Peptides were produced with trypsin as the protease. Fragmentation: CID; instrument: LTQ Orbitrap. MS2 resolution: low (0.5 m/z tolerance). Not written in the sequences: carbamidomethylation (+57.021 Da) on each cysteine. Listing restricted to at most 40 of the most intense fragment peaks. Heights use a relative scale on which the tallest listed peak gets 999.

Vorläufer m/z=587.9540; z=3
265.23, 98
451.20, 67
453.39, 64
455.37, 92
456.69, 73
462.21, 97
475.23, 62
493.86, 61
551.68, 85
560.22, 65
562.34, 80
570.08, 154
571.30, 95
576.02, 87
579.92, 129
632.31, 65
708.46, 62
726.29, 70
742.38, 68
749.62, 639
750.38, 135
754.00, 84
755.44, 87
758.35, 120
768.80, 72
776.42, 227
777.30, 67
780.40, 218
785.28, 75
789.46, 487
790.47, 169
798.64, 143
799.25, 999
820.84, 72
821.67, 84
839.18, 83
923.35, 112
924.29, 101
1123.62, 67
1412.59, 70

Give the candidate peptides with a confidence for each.
  ALAAQALSIFGDHSDVM(+15.99) [almost certain]

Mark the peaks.
y2 = 265.23, y8-H2O++ = 453.39, b5 = 455.37, y8++ = 462.21, b10++ = 493.86, y10++ = 562.34, b12++ = 579.92, b8-H2O = 708.46, b15++ = 749.62, y14++ = 754.00, y7-H2O = 758.35, y7 = 776.42, y7 M+1 = 777.30, y15-H2O++ = 780.40, y15++ = 789.46, b16++ = 799.25, b9-H2O = 821.67, y8 = 923.35, y10 = 1123.62

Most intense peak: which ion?
Peak m/z 799.25 -> b16++: the first 16 residues (ALAAQALSIFGDHSDV), charge 2+.

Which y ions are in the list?
y2, y7, y8, y10, y14 and y15.

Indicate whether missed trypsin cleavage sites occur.
No, none.